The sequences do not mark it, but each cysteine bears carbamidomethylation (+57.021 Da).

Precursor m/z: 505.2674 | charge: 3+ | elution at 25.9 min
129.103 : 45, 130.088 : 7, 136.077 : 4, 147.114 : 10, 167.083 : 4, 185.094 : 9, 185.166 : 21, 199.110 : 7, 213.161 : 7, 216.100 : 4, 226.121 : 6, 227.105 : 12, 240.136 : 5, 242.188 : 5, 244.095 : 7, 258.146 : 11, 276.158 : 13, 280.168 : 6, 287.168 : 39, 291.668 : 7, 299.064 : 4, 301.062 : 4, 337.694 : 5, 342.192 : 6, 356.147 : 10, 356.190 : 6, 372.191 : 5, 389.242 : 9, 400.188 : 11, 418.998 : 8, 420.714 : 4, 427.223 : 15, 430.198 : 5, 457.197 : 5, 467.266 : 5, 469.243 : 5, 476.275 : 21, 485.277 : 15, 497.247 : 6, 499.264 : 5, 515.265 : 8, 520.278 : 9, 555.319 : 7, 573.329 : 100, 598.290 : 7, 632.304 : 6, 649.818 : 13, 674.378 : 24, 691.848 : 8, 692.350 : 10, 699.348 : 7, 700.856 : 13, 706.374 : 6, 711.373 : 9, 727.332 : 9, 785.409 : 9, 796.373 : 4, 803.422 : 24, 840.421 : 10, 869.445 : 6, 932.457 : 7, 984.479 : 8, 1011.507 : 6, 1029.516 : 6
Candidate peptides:
- IKNEPEETPSIEK, 0.99
Error: +8.7 ppm
Bond coverage: 11 of 12
Precursor neutral mass: 1512.780 Da
Order not shown by the fragments: N3-E4
What each peak is: y1-H2O 129.103 | y1-NH3 130.088 | y1 147.114 | internal PS-H2O 167.083 | internal PS 185.094 | internal TP 199.110 | internal NE-CO 216.100 | internal EP 227.105 | b2 242.188 | internal NE 244.095 | y2-H2O 258.146 | y2 276.158 | y5++ 287.168 | b5++ 291.668 | y6++ 337.694 | internal EPE 356.147 | b6++ 356.190 | internal KNE 372.191 | y3 389.242 | b7++ 420.714 | internal PSIE 427.223 | internal PEET 457.197 | b4-H2O 467.266 | internal KNEP 469.243 | y4 476.275 | b4 485.277 | parent-H2O+++ 499.264 | y9++ 515.265 | y5-H2O 555.319 | y5 573.329 | y6 674.378 | y12-H2O++ 691.848 | y12-H2O++ isotope 692.350 | y12++ 700.856 | b6 711.373 | y7-H2O 785.409 | y7 803.422 | b7 840.421 | y8 932.457 | y9-H2O 1011.507 | y9 1029.516

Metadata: The sample was prepared from Homo sapiens. Acquired with HCD fragmentation.